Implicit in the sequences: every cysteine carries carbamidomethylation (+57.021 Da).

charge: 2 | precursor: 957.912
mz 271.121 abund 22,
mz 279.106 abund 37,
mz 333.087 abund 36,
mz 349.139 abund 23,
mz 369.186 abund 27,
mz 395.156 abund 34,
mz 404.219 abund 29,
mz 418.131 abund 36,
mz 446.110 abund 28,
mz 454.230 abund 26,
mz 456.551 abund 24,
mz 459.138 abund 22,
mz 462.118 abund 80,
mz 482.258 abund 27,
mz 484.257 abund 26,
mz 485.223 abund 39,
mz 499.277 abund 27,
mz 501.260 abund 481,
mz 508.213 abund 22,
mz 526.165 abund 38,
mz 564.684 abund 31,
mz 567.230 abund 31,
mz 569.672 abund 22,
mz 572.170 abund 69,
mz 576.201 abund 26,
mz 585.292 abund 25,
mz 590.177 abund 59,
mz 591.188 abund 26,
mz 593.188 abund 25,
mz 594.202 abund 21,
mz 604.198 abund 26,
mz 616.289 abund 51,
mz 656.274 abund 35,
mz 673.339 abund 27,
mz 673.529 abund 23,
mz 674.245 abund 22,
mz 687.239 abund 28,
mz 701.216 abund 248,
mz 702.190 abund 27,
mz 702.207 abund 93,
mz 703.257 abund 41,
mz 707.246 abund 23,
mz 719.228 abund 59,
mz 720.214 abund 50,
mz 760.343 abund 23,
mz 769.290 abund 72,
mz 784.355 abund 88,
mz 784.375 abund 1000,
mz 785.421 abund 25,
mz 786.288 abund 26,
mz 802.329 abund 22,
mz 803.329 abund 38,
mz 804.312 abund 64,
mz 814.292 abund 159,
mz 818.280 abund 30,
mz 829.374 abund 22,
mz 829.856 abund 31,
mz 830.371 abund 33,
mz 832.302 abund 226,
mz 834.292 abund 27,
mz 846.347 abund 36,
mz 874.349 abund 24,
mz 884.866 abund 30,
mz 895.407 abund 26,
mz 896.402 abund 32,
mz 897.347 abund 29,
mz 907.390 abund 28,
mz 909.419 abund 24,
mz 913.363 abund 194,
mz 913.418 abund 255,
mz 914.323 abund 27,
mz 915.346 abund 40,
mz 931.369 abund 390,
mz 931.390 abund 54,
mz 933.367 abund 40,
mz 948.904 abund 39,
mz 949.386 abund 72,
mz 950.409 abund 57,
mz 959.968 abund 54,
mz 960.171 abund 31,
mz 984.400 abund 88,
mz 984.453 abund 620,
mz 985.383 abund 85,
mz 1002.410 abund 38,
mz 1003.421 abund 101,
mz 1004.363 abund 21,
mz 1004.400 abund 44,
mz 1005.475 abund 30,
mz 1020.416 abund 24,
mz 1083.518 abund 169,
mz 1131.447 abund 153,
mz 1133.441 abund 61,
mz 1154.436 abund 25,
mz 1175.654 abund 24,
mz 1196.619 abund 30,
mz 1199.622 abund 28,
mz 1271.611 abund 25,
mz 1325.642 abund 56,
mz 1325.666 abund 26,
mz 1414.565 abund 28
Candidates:
  EQCGDELVAEPADPGEAK [0.99]
Calculated mass: 1913.8313 Da
Observed mass: 1913.809 Da
Fragment assignments:
404.219 y4
418.131 b3
501.260 y5
572.170 b5-H2O
590.177 b5
616.289 y6
701.216 b6-H2O
702.207 b6-NH3
719.228 b6
784.375 y8
804.312 a7
814.292 b7-H2O
829.374 y16++
832.302 b7
884.866 y17-NH3++
895.407 y9-H2O
896.402 y9-NH3
913.363 b8-H2O
913.418 y9
931.390 b8
948.904 parent-H2O++
949.386 parent-NH3++
984.400 b9-H2O
984.453 y10
985.383 b9-NH3
1002.410 b9
1083.518 y11
1131.447 b10
1196.619 y12
1325.666 y13
1414.565 b13

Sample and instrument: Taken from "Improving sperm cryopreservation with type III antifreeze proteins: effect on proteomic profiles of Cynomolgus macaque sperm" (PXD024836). Recorded for this sample: organism: Macaca fascicularis; material: sperm. Peptides were produced with trypsin as the protease. Mass spectrometer: timsTOF Pro.